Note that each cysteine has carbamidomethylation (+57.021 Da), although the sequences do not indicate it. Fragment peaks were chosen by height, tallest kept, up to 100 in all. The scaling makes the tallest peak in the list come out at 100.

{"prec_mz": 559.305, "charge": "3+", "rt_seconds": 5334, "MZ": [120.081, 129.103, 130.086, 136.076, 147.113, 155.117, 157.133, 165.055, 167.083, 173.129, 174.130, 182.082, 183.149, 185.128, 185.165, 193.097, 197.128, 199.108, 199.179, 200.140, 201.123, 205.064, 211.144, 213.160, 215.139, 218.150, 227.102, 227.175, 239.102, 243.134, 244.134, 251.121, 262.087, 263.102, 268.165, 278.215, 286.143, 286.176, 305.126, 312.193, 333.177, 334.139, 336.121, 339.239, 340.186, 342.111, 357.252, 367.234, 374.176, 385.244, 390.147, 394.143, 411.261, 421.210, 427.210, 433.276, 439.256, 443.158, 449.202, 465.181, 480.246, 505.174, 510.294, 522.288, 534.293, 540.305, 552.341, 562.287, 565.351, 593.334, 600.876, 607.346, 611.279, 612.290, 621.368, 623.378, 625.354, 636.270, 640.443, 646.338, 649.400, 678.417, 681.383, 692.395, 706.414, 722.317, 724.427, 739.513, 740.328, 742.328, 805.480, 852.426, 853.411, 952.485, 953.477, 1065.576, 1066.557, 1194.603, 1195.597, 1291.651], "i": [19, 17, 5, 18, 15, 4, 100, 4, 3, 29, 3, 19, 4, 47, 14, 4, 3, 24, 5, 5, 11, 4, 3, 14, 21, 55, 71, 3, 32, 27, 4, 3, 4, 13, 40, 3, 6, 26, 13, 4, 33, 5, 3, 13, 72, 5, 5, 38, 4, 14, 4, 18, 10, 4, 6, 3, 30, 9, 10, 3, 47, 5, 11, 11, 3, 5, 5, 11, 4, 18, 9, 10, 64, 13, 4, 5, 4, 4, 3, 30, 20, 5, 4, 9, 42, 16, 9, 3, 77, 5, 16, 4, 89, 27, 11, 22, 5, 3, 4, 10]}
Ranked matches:
1. ALTVPELVLQ(deam)MFDAK (prob. 99%)
Mods: deamidation on Q10; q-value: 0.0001; Protein: Tubulin beta chain (PSYICH_LOCUS1934, A0A9P0G891); Location: 283-297; Protein's organism: Psylliodes chrysocephalus; Observed mass: 1674.893 Da; Order not shown by the fragments: A1-L2, E6-L7, Q10-M11
Annotated peaks: 120.081: imm F, 129.103: y1-H2O, 130.086: y1-NH3, 147.113: y1, 157.133: a2, 185.128: b2, 185.165: internal LV-CO, 197.128: internal VP, 199.108: internal PE-CO, 200.140: y2-H2O, 201.123: y2-NH3, 213.160: internal LV, 215.139: internal LT, 218.150: y2, 227.102: internal PE, 243.134: internal EL, 263.102: internal FD, 268.165: b3-H2O, 286.176: b3, 333.177: y3, 334.139: internal FDA, 340.186: internal PEL, 357.252: a4, 367.234: b4-H2O, 374.176: internal LQ(deam)M, 385.244: b4, 394.143: internal MFD, 411.261: internal LTVP, 427.210: y7 2+, 439.256: internal VPEL, 465.181: internal MFDA, 480.246: y4, 552.341: internal PELVL, 593.334: b6-H2O, 646.338: y11 2+, 681.383: internal PELVLQ(deam), 706.414: b7-H2O, 722.317: y6-H2O, 724.427: b7, 740.328: y6, 805.480: b8-H2O, 853.411: y7, 952.485: y8, 1194.603: y10, 1195.597: y10 isotope, 1291.651: y11

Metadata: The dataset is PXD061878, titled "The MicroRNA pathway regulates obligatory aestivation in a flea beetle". The origin of the sample is Psylliodes chrysocephalus. Sample details: material: whole body, adult females (pool of 4). Cleavage enzyme: trypsin. Spectra from Q Exactive, fragmentation method HCD.